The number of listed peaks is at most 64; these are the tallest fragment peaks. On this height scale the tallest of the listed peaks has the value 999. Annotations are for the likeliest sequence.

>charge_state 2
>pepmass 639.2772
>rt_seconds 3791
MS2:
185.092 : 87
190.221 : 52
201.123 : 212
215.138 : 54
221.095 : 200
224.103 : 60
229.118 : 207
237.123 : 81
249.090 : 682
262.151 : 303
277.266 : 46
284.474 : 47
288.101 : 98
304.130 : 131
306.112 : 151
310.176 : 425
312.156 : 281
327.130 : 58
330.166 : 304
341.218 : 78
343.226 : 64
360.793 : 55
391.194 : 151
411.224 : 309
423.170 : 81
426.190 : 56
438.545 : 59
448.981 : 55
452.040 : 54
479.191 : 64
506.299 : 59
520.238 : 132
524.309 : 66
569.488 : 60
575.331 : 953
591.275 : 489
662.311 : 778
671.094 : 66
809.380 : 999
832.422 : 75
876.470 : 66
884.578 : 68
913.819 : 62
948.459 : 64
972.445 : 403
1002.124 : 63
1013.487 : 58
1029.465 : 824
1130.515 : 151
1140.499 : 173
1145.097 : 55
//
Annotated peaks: 185.092: b2-CH4SO | 221.095: a2 | 249.090: b2 | 262.151: y2 | 288.101: b3-H2O | 306.112: b3 | 391.194: y3 | 520.238: y4 | 591.275: y5 | 662.311: y6 | 809.380: y7 | 972.445: y8 | 1029.465: y9 | 1130.515: y10
Shortlist:
- M(ox)TGYFAAEESR [secure, 99%]
Mods: oxidation on M1
Calculated monoisotopic mass: 1276.5394 Da
Mass error: +0.3 ppm
Intensity explained: 54%
Backbone bonds with an ion: 9 of 10
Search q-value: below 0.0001
Species: Chlorobaculum tepidum
Precursor neutral mass: 1276.540 Da
Residues whose order the peaks leave open: S10-R11

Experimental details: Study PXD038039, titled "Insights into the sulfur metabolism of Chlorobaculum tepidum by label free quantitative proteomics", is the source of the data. The material is from Chlorobaculum tepidum TLS. Conditions of this sample: material: whole cell lysate; time: 40 hours post incubation. Protease: trypsin. Fragment ions were generated by HCD.